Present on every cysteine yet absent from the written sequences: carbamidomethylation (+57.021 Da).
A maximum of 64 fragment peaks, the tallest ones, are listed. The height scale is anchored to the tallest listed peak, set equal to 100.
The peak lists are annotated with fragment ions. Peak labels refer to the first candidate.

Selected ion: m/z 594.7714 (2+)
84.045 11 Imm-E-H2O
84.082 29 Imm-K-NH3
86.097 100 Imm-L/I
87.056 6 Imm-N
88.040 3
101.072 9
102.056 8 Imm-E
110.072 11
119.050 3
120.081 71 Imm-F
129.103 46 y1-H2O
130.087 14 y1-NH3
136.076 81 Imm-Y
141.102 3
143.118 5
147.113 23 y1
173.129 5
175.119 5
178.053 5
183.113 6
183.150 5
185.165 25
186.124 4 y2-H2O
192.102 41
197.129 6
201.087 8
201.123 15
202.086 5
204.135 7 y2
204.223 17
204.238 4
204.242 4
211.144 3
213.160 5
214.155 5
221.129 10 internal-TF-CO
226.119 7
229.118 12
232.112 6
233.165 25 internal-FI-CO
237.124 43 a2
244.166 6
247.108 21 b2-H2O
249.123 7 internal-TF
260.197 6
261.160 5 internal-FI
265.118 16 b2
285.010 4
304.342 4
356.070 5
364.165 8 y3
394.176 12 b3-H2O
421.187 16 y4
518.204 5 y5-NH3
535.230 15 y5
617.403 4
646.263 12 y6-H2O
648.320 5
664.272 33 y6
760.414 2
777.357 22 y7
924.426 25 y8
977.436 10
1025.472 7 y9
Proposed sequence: YTFIENGCGK
Probability correct: 99%
Mods: only the fixed ones
Molecular formula: C52H77N13O17S
Calculated monoisotopic mass: 1187.5281 Da
Precursor mass error: +0.1 ppm
Bonds covered: 9 of 9
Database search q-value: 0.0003
Measured neutral mass: 1187.528 Da
Specificity: one end was not made by the enzyme
Residues the ladder does not order: none

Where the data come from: Enzymatic digestion was performed using trypsin. Instrument of acquisition: Q Exactive.